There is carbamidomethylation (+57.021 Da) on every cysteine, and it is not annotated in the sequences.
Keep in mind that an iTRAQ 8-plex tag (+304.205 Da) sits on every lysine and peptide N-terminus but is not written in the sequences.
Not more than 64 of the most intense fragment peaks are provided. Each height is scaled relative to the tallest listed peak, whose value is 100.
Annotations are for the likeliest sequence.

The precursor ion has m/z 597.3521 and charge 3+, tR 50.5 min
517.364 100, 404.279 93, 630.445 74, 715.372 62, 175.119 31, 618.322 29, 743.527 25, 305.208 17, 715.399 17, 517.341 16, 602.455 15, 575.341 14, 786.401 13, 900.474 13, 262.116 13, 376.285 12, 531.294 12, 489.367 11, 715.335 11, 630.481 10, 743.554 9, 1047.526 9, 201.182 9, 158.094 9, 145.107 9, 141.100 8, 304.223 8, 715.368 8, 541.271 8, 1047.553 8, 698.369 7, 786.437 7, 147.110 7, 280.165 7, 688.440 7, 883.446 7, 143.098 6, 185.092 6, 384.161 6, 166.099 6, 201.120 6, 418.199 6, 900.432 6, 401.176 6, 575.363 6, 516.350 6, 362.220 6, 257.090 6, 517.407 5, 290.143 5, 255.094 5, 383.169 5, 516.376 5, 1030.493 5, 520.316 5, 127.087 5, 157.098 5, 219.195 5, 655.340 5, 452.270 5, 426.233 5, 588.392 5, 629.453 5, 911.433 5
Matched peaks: 175.119 y1 +R, 290.143 y2 +D, 418.199 y3 +Q, 531.294 y4 +L, 618.322 y5 +S, 715.372 y6 +P, 786.401 y7 +A, 1047.526 y9 +FN, 404.279 b1 +V, 517.364 b2 +L, 630.445 b3 +I, 743.527 b4 +I, 158.094 y1-NH3, 401.176 y3-NH3, 1030.493 y9-NH3, 376.285 a1, 489.367 a2, 602.455 a3, 157.098 internal PS-CO, 185.092 internal PS, 201.120 internal SL, 262.116 internal FN, 426.233 internal PSLQ
Plausible peptides: {"VLIIFNAPSLQDR": "confident"}
Modified residues: only the fixed ones; Explained intensity: 64%; Bond coverage: 11 of 12; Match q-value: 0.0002; Precursor neutral mass: 1789.034 Da; Stretches of unproven order: F5-N6

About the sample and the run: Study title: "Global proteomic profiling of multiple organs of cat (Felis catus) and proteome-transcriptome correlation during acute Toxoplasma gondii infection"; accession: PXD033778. Biological source: Felis catus. Experimental condition: time: 7 days post-infection. Enzymatic digestion was performed using trypsin. Instrument = TripleTOF 5600.